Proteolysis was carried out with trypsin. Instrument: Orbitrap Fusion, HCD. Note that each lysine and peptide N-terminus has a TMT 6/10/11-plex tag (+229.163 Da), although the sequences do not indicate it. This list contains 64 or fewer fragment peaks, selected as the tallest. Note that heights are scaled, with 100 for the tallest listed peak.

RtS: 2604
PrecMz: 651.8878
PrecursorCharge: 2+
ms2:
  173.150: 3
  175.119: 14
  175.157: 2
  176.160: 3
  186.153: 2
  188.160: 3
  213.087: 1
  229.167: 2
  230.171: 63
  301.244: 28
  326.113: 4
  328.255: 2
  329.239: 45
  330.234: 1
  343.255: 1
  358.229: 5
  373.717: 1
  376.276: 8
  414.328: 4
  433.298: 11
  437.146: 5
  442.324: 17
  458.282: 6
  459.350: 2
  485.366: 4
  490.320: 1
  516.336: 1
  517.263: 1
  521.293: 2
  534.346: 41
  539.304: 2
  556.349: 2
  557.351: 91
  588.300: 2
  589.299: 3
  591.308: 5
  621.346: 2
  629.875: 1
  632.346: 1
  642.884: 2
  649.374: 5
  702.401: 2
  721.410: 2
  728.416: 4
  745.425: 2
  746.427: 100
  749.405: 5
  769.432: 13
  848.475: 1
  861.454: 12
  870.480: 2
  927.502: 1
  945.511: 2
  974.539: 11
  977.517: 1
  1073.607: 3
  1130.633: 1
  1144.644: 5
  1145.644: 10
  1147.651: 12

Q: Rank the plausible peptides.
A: VIDPDTGK
Conf.: 99%

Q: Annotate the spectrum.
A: 213.09 [internal DP], 230.17 [tag ion], 301.24 [a1], 329.24 [b1], 373.72 [y5^2], 376.28 [y1], 414.33 [a2], 433.30 [y2], 442.32 [b2], 516.34 [y3-18], 534.35 [y3], 557.35 [b3], 632.35 [y4-17], 642.88 [prec-18^2], 649.37 [y4], 728.42 [y5-18], 746.43 [y5], 769.43 [b5], 861.45 [y6], 870.48 [b6], 927.50 [b7], 974.54 [y7]

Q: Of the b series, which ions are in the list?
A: b1, b2, b3, b5, b6 and b7.